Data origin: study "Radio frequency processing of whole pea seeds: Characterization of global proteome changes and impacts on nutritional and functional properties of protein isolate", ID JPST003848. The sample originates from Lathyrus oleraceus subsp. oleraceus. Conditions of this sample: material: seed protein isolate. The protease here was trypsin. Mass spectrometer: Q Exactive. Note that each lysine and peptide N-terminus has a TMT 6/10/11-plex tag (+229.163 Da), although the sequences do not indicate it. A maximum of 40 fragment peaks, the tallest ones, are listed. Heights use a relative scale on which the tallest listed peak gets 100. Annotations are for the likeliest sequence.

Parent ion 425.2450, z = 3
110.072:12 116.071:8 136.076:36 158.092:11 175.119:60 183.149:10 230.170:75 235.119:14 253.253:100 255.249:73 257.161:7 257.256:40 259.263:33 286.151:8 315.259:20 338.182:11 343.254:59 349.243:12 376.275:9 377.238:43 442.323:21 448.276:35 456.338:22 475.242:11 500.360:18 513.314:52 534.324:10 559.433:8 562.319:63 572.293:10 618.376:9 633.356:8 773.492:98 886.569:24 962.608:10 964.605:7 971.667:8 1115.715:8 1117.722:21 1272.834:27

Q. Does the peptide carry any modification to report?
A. Negative.

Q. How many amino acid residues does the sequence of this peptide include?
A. The peptide is 9 residues long.

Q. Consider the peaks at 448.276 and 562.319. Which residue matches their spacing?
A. A difference of 114.043 is observed; it matches asparagine (N), residue mass 114.043.

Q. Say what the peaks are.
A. 230.170: cleaved tag, 562.319: b3, 175.119: y1, 513.314: y4, 377.238: b1, 448.276: b2, 349.243: a1, 158.092: y1-NH3, 534.324: a3, 633.356: b4, 286.151: y2-NH3, 257.161: y4++

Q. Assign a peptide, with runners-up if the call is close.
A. FANAQPLQR
P(correct): 0.99

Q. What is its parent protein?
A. Cupin type-1 domain-containing protein (KIW84_033460, A0A9D5B356, Pisum sativum), residues 452 to 460 (not unique: other genes encoding it, 6).

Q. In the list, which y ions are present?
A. y1 and y4.

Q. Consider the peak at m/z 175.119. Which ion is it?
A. Identity of m/z 175.119: y1 - the last residue (R), charge 1+.

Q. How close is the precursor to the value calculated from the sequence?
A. The mass error is -0.8 ppm, as the calculated m/z is 425.2453.